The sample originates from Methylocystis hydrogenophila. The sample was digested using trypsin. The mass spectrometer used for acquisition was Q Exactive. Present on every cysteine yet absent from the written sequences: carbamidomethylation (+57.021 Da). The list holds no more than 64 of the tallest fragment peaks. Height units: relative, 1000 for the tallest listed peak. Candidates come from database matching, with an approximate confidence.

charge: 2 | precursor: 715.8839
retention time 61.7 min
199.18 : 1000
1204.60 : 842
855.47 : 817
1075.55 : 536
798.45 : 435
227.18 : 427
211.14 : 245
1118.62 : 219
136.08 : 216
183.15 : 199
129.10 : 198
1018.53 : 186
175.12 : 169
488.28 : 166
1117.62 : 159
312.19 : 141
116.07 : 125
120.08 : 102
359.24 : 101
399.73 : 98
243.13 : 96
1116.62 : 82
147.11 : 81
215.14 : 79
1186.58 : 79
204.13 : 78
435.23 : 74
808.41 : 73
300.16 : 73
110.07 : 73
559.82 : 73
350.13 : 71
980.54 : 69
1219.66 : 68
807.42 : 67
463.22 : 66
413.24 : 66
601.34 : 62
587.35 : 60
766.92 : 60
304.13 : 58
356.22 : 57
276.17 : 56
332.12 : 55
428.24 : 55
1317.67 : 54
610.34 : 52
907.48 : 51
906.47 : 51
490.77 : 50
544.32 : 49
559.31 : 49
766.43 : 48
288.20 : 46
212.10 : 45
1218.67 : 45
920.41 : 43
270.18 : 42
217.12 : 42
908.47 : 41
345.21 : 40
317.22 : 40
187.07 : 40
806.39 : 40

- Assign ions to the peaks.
  175.12 y1+; 288.20 y2+; 359.24 y3+; 488.28 y4+; 587.35 y5+; 798.45 y7+; 399.73 y7++; 855.47 y8+; 428.24 y8++; 1018.53 y9+; 1075.55 y10+; 1204.60 y11+; 227.18 b2+; 356.22 b3+; 413.24 b4+; 1186.58 y11-H2O+; 199.18 a2+; 187.07 internal-EG; 212.10 internal-PN; 215.14 internal-IE-CO; 243.13 internal-IE; 300.16 internal-IEG; 332.12 internal-EGY-H2O; 350.13 internal-EGY; 463.22 internal-IEGY; 136.08 imm(Y)

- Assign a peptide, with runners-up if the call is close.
  1) IIEGYGPNVEAIR: 0.99

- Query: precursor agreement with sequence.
  By calculation the m/z is 715.8855, which means an error of -2.3 ppm.

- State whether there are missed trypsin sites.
  None present.